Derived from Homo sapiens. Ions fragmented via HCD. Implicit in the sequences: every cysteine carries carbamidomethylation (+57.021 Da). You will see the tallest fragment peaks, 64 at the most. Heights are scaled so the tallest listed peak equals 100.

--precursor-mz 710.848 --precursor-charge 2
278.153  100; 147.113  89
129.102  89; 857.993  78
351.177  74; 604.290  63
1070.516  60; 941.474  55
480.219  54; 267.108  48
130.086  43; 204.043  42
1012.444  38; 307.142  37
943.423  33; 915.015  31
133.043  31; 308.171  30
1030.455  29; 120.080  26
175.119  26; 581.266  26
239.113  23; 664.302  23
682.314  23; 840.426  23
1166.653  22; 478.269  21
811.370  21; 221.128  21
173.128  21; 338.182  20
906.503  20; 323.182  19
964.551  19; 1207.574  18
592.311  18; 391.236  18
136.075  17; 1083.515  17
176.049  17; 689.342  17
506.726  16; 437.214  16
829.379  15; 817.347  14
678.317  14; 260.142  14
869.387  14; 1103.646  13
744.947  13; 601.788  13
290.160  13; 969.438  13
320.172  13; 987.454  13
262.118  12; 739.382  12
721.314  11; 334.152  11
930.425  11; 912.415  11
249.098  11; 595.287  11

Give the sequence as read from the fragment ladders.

The precursor ion at m/z 710.848 carries charge 2+, so its neutral mass is 1419.681 Da.

With water plus a proton (19.018) as the starting point, the y ladder from the C-terminus reads:
y1 147.113: +128.095 = K
y2 278.153: +131.040 = M
y3 391.236: +113.083 = L/I
y4 478.269: +87.033 = S
y5 592.311: +114.042 = N
y6 739.382: +147.071 = F
y7 840.426: +101.044 = T
y8 941.474: +101.048 = T
y9 1070.516: +129.042 = E
y10 1207.574: +137.058 = H
What is left from the last y ion to MH+: 213.11 = maybe G + R, or N + V; order not shown

Starting from a proton (1.007), the b series reads from the N-terminus:
b(n) 351.177: +350.170 = a gap, left open
b(n) 480.219: +129.042 = E
b(n) 581.266: +101.047 = T
b(n) 682.314: +101.048 = T
b(n) 829.379: +147.065 = F
b(n) 943.423: +114.044 = N
b(n) 1030.455: +87.032 = S
Gap between the last b ion and the whole peptide (MH+, less water): 372.22 = a gap, left open

What the steps support is {213.11}HETTFNSLMK; they leave the rest open. Any L could be I.

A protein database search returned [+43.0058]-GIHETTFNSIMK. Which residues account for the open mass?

213.11 = [+43.0058]-GI (calculated 213.111)
Total: 1419.682 Da calculated, 1419.681 Da from the precursor.

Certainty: almost certain
Fragment annotation:
* 120.080 = Imm-F
* 129.102 = y1-H2O
* 130.086 = y1-NH3
* 147.113 = y1
* 239.113 = int(HE-CO)
* 249.098 = int(HE-H2O)
* 260.142 = y2-H2O
* 262.118 = int(FN)
* 267.108 = int(HE)
* 278.153 = y2
* 323.182 = a3
* 351.177 = b3
* 391.236 = y3
* 478.269 = y4
* 480.219 = b4
* 506.726 = b9-H2O²⁺
* 581.266 = b5
* 592.311 = y5
* 595.287 = y10-H2O²⁺
* 604.290 = y10²⁺
* 664.302 = b6-H2O
* 682.314 = b6
* 739.382 = y6
* 811.370 = b7-H2O
* 829.379 = b7
* 840.426 = y7
* 941.474 = y8
* 943.423 = b8
* 1012.444 = b9-H2O
* 1030.455 = b9
* 1070.516 = y9
* 1207.574 = y10